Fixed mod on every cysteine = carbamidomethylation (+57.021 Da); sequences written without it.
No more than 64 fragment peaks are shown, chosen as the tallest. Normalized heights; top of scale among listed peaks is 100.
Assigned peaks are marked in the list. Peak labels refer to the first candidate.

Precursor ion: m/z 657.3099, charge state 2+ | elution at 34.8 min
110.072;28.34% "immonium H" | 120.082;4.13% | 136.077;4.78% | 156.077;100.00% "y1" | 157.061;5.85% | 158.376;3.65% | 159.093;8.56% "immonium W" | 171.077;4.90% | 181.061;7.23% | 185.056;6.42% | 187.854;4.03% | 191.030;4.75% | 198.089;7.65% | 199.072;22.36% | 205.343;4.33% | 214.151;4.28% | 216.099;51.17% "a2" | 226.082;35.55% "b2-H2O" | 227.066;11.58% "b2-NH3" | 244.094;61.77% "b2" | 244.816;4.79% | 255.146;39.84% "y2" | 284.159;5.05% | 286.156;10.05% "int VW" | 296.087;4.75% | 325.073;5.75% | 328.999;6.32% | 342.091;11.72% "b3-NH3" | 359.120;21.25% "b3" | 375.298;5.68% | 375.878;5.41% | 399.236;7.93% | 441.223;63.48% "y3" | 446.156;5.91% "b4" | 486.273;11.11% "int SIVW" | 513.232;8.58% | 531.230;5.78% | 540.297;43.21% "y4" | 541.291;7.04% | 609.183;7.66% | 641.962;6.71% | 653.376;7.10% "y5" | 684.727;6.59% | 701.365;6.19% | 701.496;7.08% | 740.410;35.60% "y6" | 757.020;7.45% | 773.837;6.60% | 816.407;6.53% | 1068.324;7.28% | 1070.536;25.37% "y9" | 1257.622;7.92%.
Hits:
- NEDSQSIVWVH (0.99)
Molecular formula: C57H84N16O20 | Calculated monoisotopic mass: 1312.6048 Da | Explained intensity: 72% | Cleavages seen: 9 of 10 | Protein: Ataxin-10 (ATXN10, Q9UBB4) | Residues: 146-156 | Residues whose order the peaks leave open: N1-E2

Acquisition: The sample originates from Homo sapiens. The experiment used HCD for fragmentation.